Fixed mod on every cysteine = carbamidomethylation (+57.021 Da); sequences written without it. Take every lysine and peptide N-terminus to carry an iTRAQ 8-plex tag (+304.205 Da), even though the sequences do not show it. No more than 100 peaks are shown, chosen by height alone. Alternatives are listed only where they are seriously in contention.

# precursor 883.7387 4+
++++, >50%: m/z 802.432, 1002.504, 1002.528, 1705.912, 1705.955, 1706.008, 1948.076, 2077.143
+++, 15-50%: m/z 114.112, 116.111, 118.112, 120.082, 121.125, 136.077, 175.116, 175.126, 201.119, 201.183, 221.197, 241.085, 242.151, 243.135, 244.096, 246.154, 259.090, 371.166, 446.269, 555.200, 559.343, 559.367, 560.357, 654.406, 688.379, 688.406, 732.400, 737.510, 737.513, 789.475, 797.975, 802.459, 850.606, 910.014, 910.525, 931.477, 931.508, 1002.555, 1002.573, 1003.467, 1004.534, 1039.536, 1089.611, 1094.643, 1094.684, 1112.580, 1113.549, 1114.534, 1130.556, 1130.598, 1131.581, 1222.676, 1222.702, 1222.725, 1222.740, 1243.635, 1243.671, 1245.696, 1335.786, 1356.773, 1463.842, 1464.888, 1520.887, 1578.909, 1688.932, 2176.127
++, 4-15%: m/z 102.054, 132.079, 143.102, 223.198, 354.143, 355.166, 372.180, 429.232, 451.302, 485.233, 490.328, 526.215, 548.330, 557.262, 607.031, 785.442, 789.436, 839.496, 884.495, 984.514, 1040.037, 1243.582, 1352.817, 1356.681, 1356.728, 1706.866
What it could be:
1) KLEDQLQGGQLEEVILQAENELSLAR	99%
Modifications: only the fixed ones | Formula: C139[13C]14H259N41[15N]2O51 | Monoisotopic mass: 3530.9405 Da | Error: -4.2 ppm | Intensity explained: 48% | Backbone bonds with an ion: 23 of 25 | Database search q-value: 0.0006 | Taxon: Felis catus | Residues the ladder does not order: G9-Q10, S23-L24
Fragment annotation:
- 175.116: y1
- 246.154: y2
- 446.269: y4
- 559.367: y5
- 688.406: y6
- 802.432: y7
- 931.477: y8
- 1002.528: y9
- 1130.598: y10
- 1243.671: y11
- 1356.728: y12
- 737.513: b1
- 850.606: b2
- 490.328: b3++
- 1094.684: b4
- 1222.725: b5
- 1335.786: b6
- 1463.842: b7
- 1520.887: b8
- 1705.955: b10
- 910.014: b11++
- 1948.076: b12
- 2077.143: b13
- 984.514: y9-H2O
- 1112.580: y10-H2O
- 1113.549: y10-NH3
- 1688.932: b10-NH3
- 1356.773: b19-H2O++
- 242.151: QL internal
- 243.135: LE internal
- 259.090: EE internal
- 371.166: QGGQ internal
- 485.233: DQLQ internal
- 102.054: imm. E
- 114.112: reporter ion
- 116.111: reporter ion
- 118.112: reporter ion

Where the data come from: In terms of species, the sample is from Felis catus. Experimental condition: time: 7 days post-infection. Protease: trypsin. Mass spectrometer: TripleTOF 5600.